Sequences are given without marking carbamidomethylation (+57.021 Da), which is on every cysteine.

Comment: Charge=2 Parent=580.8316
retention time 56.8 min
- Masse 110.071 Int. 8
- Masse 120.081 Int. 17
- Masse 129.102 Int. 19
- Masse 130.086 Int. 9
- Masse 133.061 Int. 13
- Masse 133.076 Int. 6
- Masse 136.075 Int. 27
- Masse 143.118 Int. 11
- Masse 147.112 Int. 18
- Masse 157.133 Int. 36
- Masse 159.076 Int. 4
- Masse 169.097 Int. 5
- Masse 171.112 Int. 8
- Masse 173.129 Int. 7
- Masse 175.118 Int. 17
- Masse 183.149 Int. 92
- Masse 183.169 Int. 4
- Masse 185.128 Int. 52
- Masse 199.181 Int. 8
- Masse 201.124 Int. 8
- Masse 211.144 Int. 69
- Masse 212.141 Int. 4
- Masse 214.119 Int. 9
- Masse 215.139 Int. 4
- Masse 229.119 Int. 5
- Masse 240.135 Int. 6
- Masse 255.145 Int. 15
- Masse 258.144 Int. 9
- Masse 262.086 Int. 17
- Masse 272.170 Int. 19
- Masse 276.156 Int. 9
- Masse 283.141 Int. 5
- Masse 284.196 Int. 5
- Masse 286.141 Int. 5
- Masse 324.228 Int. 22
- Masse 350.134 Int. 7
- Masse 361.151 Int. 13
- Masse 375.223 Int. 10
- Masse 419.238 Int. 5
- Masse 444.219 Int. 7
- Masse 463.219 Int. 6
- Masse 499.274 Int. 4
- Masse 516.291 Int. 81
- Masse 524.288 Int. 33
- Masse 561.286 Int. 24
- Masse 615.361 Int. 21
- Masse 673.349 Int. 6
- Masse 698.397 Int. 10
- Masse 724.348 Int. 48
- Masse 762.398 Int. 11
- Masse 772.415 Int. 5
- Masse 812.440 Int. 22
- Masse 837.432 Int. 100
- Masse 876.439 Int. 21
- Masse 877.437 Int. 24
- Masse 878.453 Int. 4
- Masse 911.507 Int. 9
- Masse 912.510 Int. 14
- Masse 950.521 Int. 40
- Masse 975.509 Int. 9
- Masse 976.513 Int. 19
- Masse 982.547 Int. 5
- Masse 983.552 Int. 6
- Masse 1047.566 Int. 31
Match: IPILYGEVEK (confidence 99%)
Modifications: none | Molecular formula: C55H89N11O16 | Calculated monoisotopic mass: 1159.6489 Da | Intensity explained: 51% | Bond coverage: 8 of 9 | Source protein: Methionine adenosyltransferase 2 subunit beta (MAT2B, Q9NZL9) | Protein positions: 182-191 | Observed mass: 1159.649 Da | Order taken from the database: G6-E7
Assignments:
  147.11 y1
  276.16 y2
  375.22 y3
  561.29 y5
  724.35 y6
  837.43 y7
  950.52 y8
  1047.57 y9
  524.29 y9^2
  211.14 b2
  324.23 b3
  129.10 y1-18
  130.09 y1-17
  258.14 y2-18
  183.15 a2
  201.12 EV-28 internal
  229.12 EV internal
  286.14 GEV internal
  350.13 YGE internal
  463.22 LYGE internal
  673.35 PILYGE internal
  136.08 imm Y

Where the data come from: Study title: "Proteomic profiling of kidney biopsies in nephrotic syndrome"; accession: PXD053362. The sample was prepared from Homo sapiens. Kidney biopsies from children and adults with idiopathic nephrotic syndrome, classified as minimal change disease or focal segmental glomerulosclerosis across three age groups, were laser-microdissected into glomeruli and tubulointerstitium and analysed by label-free proteomics. The aim was to find proteomic patterns related to histological pattern and age. The sample: material: laser-microdissected kidney biopsy tissue (FFPE); clinical group: idiopathic nephrotic syndrome. For digestion, trypsin was used. For these measurements the instrument was Orbitrap Exploris 480 and fragmentation was done by HCD.